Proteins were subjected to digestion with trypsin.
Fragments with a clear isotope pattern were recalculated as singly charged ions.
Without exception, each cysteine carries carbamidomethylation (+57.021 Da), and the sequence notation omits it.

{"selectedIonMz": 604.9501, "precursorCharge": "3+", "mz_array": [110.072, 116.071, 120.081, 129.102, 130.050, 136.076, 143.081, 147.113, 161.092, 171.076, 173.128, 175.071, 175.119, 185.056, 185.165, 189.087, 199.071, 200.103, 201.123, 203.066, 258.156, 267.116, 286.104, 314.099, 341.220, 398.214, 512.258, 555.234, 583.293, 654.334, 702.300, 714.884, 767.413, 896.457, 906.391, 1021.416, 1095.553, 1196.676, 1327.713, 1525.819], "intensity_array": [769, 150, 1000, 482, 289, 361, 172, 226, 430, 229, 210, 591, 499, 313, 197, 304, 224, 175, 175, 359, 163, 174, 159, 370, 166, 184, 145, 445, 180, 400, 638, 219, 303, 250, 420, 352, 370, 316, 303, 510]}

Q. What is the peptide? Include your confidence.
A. DSEADSIAQEIAANHNK, probability 0.99

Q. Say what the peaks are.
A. 110.072 imm H; 129.102 y1-H2O; 147.113 y1; 175.071 a2; 185.056 b2-H2O; 203.066 b2; 314.099 b3-H2O; 398.214 y3; 512.258 y4; 583.293 y5; 654.334 y6; 767.413 y7; 896.457 y8; 1095.553 y10